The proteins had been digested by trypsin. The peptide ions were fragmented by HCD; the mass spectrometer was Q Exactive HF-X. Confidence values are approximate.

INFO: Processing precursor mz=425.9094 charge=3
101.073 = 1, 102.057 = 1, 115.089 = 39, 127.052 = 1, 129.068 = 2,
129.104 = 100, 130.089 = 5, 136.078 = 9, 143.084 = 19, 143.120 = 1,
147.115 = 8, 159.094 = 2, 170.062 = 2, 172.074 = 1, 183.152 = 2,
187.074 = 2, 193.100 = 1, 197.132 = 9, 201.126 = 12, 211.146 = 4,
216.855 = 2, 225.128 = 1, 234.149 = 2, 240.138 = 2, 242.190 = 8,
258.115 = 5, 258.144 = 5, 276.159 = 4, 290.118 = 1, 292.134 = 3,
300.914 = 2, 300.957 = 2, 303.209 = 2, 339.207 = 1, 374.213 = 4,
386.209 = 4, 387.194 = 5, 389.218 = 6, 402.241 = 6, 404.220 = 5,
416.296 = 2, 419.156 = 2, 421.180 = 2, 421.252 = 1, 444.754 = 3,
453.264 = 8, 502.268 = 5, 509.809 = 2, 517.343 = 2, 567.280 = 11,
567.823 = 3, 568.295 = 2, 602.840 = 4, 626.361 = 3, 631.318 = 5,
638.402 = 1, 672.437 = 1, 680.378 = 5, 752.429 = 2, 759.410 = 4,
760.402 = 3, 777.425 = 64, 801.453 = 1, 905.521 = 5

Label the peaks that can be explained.
147.12 y1 | 276.16 y2 | 404.22 y3 | 567.28 y4 | 680.38 y5 | 777.43 y6 | 389.22 y6(2+) | 905.52 y7 | 453.26 y7(2+) | 509.81 y8(2+) | 602.84 y10(2+) | 143.08 b2 | 258.12 b3 | 129.10 y1-H2O | 130.09 y1-NH3 | 386.21 y3-H2O | 387.19 y3-NH3 | 759.41 y6-H2O | 760.40 y6-NH3 | 444.75 y7-NH3(2+) | 115.09 a2 | 183.15 int PL-CO | 187.07 int AD | 211.15 int PL | 242.19 int LK | 292.13 int YQ | 374.21 int PLY | 421.18 int YQE | 631.32 int PLYQE | 101.07 imm Q | 102.06 imm E | 136.08 imm Y

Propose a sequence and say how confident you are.
AADLKPLYQEK (confidence 99%)